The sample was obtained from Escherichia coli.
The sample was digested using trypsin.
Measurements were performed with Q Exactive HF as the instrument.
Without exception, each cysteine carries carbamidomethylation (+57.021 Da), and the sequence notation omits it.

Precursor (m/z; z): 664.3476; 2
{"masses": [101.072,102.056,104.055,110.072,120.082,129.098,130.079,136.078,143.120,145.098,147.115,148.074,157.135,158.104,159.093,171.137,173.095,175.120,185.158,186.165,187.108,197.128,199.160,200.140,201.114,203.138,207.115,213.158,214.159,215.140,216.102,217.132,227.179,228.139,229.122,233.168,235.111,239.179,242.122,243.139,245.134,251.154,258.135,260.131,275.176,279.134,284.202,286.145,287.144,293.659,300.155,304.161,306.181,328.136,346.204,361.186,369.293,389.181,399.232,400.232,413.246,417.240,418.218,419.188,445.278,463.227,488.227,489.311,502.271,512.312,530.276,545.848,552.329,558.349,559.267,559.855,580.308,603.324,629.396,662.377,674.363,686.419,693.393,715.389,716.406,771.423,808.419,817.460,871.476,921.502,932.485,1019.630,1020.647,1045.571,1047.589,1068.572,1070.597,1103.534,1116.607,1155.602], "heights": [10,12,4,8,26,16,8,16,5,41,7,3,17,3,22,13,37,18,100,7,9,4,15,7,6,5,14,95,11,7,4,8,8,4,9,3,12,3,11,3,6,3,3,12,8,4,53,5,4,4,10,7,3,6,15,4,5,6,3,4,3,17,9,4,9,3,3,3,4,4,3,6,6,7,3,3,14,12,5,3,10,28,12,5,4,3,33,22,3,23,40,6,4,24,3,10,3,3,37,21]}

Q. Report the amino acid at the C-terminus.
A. It is arginine (R).

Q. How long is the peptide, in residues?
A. 11 residues.

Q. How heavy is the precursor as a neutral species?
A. Computed: 1326.681 Da. Method: (m/z − 1.00728) × 2.

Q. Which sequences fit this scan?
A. TASFLDIYIER, probability 0.99

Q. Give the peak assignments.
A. 102.056: immonium E | 120.082: immonium F | 136.078: immonium Y | 145.098: a2+ | 175.120: y1+ | 304.161: y2+ | 389.181: b4-H2O+ | 399.232: y3-H2O+ | 580.308: y4+ | 693.393: y5+ | 808.419: y6+ | 921.502: y7+ | 1068.572: y8+ | 1155.602: y9+
Probably co-isolated: VLALDMGALVAGAK (2+, m/z 664.88): 213.158: b2+ | 445.278: y5+ | 629.396: y7+ | 686.419: y8+ | 817.460: y9+ | 932.485: y10+ | 1045.571: y11+ | 1116.607: y12+